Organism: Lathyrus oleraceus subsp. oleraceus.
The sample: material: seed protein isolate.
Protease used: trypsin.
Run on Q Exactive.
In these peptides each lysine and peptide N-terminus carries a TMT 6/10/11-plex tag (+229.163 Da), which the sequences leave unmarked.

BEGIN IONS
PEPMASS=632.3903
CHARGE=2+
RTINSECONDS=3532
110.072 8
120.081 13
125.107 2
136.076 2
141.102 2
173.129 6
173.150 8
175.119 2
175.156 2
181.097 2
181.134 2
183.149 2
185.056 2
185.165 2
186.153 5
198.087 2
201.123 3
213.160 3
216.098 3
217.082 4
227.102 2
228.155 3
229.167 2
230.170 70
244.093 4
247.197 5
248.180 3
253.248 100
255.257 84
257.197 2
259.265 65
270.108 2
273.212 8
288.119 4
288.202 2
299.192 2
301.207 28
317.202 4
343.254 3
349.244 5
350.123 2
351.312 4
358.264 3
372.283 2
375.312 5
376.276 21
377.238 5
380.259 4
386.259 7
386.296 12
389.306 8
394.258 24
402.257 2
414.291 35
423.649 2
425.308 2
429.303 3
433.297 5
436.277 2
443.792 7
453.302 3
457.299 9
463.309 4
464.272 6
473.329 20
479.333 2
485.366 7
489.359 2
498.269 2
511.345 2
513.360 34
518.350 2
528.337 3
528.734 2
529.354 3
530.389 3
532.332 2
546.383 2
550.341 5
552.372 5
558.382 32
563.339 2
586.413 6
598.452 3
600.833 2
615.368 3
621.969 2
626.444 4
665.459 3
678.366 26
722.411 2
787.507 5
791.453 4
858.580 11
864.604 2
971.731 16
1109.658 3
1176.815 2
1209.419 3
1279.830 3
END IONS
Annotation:
* 376.276 = y1 +K
* 473.329 = y2 +P
* 586.413 = y3 +L
* 377.238 = b1 +F
* 464.272 = b2 +S
* 563.339 = b3 +V
* 678.366 = b4 +D
* 791.453 = b5 +L
* 358.264 = y1-H2O
* 349.244 = a1
* 436.277 = a2
* 120.081 = imm(F)
* 230.170 = intact tag
Rank 1: FSVDLPK
Probability: 90%
Other possibilities: none found
Calculated mass: 1262.7640 Da
Mass error: +1.6 ppm
Bonds covered: 6 of 6
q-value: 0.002
Protein: Ethylene-responsive transcription factor 13 (KIW84_013405, A0A9D5BKB0)
Residues: 214-220
Taxon: Pisum sativum
Stretches of unproven order: none